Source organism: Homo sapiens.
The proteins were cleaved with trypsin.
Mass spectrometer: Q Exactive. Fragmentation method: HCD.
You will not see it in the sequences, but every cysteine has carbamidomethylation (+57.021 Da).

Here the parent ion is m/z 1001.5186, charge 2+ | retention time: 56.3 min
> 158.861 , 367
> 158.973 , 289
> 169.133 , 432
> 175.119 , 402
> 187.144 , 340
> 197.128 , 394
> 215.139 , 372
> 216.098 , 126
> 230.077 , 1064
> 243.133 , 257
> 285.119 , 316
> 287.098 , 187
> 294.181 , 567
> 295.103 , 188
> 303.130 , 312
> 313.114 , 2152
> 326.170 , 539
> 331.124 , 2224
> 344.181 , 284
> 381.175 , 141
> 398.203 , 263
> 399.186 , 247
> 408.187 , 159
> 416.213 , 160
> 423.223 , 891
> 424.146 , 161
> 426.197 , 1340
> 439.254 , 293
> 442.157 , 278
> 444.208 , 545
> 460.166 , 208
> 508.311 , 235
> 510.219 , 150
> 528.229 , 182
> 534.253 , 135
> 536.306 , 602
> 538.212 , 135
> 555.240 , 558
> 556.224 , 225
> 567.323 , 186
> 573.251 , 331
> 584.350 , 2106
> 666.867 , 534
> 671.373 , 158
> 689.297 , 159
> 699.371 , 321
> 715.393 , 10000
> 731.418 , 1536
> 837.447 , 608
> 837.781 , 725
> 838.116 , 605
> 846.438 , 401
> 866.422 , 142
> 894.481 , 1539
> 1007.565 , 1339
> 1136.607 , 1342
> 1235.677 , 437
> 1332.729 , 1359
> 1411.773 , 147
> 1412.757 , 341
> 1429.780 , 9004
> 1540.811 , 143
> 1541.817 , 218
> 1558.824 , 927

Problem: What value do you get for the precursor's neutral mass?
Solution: From (m/z − 1.00728) × 2 we get 2001.023 Da.

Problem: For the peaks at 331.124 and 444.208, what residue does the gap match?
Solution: The gap comes to 113.084. The residue that fits is leucine or isoleucine (L/I), residue mass 113.084.

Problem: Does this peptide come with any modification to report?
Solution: The answer is no.

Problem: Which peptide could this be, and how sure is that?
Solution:
1. DNTLEPPVELYFPAQLR - 0.99

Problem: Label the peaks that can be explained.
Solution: 175.12 (y1), 584.35 (y5), 731.42 (y6), 894.48 (y7), 1007.57 (y8), 1136.61 (y9), 1235.68 (y10), 1332.73 (y11), 666.87 (y11 2+), 1429.78 (y12), 715.39 (y12 2+), 1558.82 (y13), 230.08 (b2), 331.12 (b3), 444.21 (b4), 573.25 (b5), 866.42 (b8), 567.32 (y5-NH3), 1411.77 (y12-H2O), 1412.76 (y12-NH3), 1540.81 (y13-H2O), 313.11 (b3-H2O), 426.20 (b4-H2O), 555.24 (b5-H2O), 556.22 (b5-NH3), 303.13 (a3), 416.21 (a4), 169.13 (int(PV-CO)), 187.14 (int(TL-CO)), 197.13 (int(PV)), 215.14 (int(TL)), 216.10 (int(NT)), 243.13 (int(LE)), 294.18 (int(PPV)), 326.17 (int(PVE)), 344.18 (int(TLE)), 423.22 (int(EPPV)), 439.25 (int(PVEL)), 536.31 (int(PPVEL)), 699.37 (int(PPVELY)), 1541.82 (y13-H2O isotope)

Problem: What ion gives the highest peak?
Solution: The peak at m/z 715.393 is the ion y12 2+, which here means the last 12 residues (PPVELYFPAQLR), charge 2+.

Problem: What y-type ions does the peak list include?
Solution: y1, y5, y6, y7, y8, y9, y10, y11, y12 and y13.

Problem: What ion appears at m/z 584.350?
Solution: m/z: 584.350 | Ion: y5 | Description: the last 5 residues (PAQLR), charge 1+

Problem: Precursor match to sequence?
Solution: Against the calculated m/z of 1001.5176, the error is +1.0 ppm.